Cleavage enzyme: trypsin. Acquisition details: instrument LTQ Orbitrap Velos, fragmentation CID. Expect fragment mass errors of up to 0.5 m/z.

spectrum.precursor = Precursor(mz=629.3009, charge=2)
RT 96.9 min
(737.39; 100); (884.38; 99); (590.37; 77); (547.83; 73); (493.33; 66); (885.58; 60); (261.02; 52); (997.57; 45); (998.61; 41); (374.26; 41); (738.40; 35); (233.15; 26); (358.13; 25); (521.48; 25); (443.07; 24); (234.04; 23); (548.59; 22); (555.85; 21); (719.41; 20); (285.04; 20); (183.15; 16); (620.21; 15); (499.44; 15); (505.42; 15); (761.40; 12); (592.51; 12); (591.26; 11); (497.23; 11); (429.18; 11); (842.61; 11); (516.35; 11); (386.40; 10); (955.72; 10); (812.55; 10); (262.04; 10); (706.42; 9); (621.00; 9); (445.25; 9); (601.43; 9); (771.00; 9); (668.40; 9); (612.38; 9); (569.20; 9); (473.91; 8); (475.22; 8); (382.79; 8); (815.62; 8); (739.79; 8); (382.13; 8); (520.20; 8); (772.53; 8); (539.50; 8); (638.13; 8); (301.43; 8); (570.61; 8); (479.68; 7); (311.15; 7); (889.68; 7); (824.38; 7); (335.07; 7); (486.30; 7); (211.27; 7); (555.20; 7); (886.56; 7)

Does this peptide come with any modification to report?
No.

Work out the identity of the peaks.
285.04: y2, 386.40: y3, 590.37: y5, 737.39: y6, 884.38: y7, 997.57: y8, 499.44: y8(2+), 547.83: y9(2+), 261.02: b2, 374.26: b3, 521.48: b4, 668.40: b5, 815.62: b6, 719.41: y6-H2O, 233.15: a2, 493.33: a4, 443.07: y4 or y7(2+), 620.21: precursor-H2O(2+), 591.26: y5 isotope, 738.40: y6 isotope

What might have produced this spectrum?
YPIFFFGTHE
Estimated confidence: 0.99

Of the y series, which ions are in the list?
y2, y3, y5, y6, y7, y8 and y9.

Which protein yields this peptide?
Hepatoma-derived growth factor-related protein 2 (HDGFL2, Q7Z4V5), residues 40 to 49 (shared; other genes: 1).

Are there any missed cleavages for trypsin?
None were missed.

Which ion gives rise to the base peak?
Ion: y6. m/z: 737.39. Corresponds to the last 6 residues (FFGTHE), charge 1+.